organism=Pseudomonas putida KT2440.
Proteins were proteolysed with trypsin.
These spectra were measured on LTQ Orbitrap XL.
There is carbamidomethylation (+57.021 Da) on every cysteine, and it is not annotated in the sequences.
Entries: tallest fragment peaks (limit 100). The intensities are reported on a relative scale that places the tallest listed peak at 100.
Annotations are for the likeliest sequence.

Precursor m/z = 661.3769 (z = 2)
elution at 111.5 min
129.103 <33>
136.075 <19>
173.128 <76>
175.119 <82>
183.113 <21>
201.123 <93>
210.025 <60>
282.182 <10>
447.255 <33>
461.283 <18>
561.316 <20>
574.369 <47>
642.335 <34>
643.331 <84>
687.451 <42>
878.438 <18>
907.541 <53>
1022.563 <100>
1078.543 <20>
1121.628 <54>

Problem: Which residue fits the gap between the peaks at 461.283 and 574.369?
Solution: The peaks are 113.086 apart, matching leucine or isoleucine (L/I) with residue mass 113.084.

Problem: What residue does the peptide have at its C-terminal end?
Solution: It is arginine (R).

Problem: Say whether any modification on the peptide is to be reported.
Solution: No modification to report.

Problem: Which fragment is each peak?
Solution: y1 +R 175.119, y4 +TGK 461.283, y5 +I 574.369, y6 +I 687.451, y8 +GY 907.541, y9 +D 1022.563, y10 +V 1121.628, y10^2 561.316, b2 +VT 201.123, b2-H2O 183.113, b3-H2O 282.182, a2 173.128, imm. Y 136.075

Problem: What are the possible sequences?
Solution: VTVDGYIITGKR, 0.99

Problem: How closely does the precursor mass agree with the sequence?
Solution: m/z (calc) = 661.3774; error = -0.7 ppm.

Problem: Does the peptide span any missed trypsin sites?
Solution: 1: after K11.

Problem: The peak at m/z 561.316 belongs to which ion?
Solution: It is y10^2 at m/z 561.316: the last 10 residues (VDGYIITGKR), charge 2+.